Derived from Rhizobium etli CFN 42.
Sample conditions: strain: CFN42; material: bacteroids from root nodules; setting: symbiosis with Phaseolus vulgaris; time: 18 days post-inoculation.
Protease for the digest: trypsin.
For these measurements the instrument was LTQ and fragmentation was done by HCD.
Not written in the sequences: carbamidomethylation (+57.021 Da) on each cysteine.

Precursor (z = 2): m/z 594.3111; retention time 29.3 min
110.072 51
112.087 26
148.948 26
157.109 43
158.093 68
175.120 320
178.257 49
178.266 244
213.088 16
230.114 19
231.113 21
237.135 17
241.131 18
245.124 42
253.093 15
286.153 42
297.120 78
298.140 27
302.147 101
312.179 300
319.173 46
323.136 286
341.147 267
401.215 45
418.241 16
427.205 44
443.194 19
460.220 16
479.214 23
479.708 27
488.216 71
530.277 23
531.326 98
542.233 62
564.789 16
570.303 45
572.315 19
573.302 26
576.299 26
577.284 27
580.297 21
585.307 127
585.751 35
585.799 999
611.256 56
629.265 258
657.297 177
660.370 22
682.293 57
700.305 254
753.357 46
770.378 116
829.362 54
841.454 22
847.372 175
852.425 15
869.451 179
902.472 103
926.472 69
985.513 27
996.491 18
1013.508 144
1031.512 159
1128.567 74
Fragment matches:
112.087 → immonium R-NH3
157.109 → y1-H2O
158.093 → y1-NH3
175.120 → y1
245.124 → y2-NH3
286.153 → b2
302.147 → y3-NH3
319.173 → y3
401.215 → y4-NH3
418.241 → y4
531.326 → y5
585.307 → p-H2O++
585.799 → p-NH3++
657.297 → b5
660.370 → y6
753.357 → b6-NH3
770.378 → b6
841.454 → a7
852.425 → b7-NH3
869.451 → b7
902.472 → y8
926.472 → b8
985.513 → a9
1013.508 → b9
1031.512 → y9
Interpretation: RENQEIVGSR
Assignment confidence: firm
PTMs: none
Chemical formula: C47H82N18O18
Theoretical neutral mass: 1186.6054 Da
Intensity explained: 51%
Bond coverage: 8 of 9